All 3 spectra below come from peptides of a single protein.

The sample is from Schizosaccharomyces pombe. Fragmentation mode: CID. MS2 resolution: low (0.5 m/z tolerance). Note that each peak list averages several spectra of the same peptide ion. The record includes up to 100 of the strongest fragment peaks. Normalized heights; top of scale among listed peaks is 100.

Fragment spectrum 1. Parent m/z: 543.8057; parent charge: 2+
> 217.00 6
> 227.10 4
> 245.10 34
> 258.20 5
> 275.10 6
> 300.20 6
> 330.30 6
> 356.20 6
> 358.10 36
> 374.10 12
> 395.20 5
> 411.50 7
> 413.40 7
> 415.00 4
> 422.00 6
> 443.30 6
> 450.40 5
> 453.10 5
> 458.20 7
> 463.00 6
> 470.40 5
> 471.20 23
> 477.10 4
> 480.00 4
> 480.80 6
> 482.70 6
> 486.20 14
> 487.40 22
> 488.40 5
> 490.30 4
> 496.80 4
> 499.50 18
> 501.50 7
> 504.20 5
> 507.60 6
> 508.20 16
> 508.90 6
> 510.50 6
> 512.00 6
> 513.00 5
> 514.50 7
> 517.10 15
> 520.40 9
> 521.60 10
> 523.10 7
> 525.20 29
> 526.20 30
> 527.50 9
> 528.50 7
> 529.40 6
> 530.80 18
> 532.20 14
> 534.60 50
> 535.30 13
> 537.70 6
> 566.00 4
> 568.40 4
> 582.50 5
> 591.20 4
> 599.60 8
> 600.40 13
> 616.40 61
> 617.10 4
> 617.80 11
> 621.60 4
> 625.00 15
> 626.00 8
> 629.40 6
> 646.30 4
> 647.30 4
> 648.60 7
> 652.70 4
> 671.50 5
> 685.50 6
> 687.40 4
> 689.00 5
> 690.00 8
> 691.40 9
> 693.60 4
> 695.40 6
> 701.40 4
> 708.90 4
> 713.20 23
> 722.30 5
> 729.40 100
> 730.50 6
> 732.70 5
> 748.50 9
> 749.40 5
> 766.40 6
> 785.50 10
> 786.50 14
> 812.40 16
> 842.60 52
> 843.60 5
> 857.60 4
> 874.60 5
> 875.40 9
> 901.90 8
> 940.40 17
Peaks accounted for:
275.10 y2 +QK
374.10 y3 +V
487.40 y4 +I
616.40 y5 +E
729.40 y6 +I
842.60 y7 +I
486.20 y8++ +E
245.10 b2 +DE
358.10 b3 +I
471.20 b4 +I
600.40 b5 +E
713.20 b6 +I
812.40 b7 +V
940.40 b8 +Q
227.10 b2-H2O
695.40 b6-H2O
217.00 a2
534.60 precursor-H2O++
488.40 y4 isotope
730.50 y6 isotope
843.60 y7 isotope
Top hit: DEIIEIVQK
Estimated confidence: 99%
Also possible: n/a

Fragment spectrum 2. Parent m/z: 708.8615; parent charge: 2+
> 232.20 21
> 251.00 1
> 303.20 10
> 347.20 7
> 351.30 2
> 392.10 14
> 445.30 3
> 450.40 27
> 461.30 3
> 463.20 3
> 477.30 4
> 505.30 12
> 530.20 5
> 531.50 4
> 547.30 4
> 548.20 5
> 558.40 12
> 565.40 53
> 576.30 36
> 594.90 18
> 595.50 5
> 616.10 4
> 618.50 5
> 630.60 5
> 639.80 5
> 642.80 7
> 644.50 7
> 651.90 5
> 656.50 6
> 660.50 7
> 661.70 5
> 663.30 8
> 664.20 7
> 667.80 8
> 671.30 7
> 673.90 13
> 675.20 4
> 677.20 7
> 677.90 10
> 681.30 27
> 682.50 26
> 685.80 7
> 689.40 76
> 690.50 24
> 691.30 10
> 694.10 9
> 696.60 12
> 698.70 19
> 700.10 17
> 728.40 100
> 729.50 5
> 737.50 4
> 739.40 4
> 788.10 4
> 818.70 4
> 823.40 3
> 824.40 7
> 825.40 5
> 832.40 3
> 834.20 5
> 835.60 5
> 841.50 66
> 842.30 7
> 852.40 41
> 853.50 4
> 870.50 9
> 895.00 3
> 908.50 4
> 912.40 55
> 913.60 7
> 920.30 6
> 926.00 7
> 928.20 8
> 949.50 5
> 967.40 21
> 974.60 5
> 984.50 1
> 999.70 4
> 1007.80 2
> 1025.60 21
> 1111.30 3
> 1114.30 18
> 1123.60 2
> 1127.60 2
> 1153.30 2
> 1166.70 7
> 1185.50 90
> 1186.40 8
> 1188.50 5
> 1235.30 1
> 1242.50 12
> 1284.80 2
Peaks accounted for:
232.20 y2 +GR
303.20 y3 +A
450.40 y4 +F
565.40 y5 +D
728.40 y6 +Y
841.50 y7 +L
912.40 y8 +A
1025.60 y9 +L
1188.50 y10 +Y
594.90 y10++
392.10 b3 +DLY
505.30 b4 +L
576.30 b5 +A
689.40 b6 +L
852.40 b7 +Y
967.40 b8 +D
1185.50 b10 +FA
1242.50 b11 +G
547.30 y5-H2O
823.40 y7-H2O
558.40 b5-H2O
671.30 b6-H2O
949.50 b8-H2O
477.30 a4
700.10 precursor-H2O++
690.50 b6 isotope
729.50 y6 isotope
853.50 b7 isotope
913.60 y8 isotope
1186.40 b10 isotope
Top hit: DLYLALYDFAGR
Estimated confidence: 99%
Also possible: n/a

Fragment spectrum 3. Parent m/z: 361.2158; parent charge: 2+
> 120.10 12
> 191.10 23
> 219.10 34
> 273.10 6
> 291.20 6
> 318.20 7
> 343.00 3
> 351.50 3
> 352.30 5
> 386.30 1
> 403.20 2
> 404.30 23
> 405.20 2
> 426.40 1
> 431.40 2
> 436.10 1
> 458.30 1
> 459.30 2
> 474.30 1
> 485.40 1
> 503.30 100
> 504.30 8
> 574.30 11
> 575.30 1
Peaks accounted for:
291.20 y3 +SGK
404.30 y4 +L
503.30 y5 +V
574.30 y6 +A
219.10 b2 +FA
318.20 b3 +V
273.10 y3-H2O
191.10 a2
352.30 precursor-H2O++
405.20 y4 isotope
504.30 y5 isotope
Top hit: FAVLSGK
Estimated confidence: 99%
Also possible: n/a

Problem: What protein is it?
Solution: Myosin-1 (myo1, Q9Y7Z8).

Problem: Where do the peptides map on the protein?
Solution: FAVLSGK (660-666), DLYLALYDFAGR (1109-1120), DEIIEIVQK (1130-1138).

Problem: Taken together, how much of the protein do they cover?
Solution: 2% coverage, from 28 of 1217 residues.